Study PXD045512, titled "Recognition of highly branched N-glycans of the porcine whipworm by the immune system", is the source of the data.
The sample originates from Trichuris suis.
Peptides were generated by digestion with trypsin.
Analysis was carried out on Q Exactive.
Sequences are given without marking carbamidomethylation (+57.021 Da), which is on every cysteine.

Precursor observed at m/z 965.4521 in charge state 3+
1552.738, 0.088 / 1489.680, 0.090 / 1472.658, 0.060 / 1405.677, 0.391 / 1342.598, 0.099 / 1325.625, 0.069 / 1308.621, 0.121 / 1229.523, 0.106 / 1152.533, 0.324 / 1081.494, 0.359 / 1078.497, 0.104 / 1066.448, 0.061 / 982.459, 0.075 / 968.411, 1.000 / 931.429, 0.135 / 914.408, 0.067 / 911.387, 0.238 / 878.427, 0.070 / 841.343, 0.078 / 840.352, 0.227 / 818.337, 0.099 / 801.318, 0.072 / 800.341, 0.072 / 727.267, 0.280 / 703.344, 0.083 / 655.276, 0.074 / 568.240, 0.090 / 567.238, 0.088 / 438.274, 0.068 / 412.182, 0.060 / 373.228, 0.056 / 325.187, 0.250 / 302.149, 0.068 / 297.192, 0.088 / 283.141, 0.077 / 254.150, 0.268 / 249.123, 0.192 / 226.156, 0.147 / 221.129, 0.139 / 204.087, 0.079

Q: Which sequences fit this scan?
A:
* TFYPGQGNNSYIFPGVALGAICCMTR, probability 0.99

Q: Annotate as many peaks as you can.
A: y4 (567.238), y5 (727.267), y6 (840.352), y7 (911.387), y8 (968.411), y9 (1081.494), y10 (1152.533), y12 (1308.621), y13 (1405.677), y13++ (703.344), y14 (1552.738), b2 (249.123), b3 (412.182), b10 (1066.448), b11 (1229.523), b12 (1342.598), b13 (1489.680), b13-NH3 (1472.658), a2 (221.129), int PGV (254.150), int PGQ (283.141), int FPG (302.149), int PGVA (325.187), int PGVAL (438.274)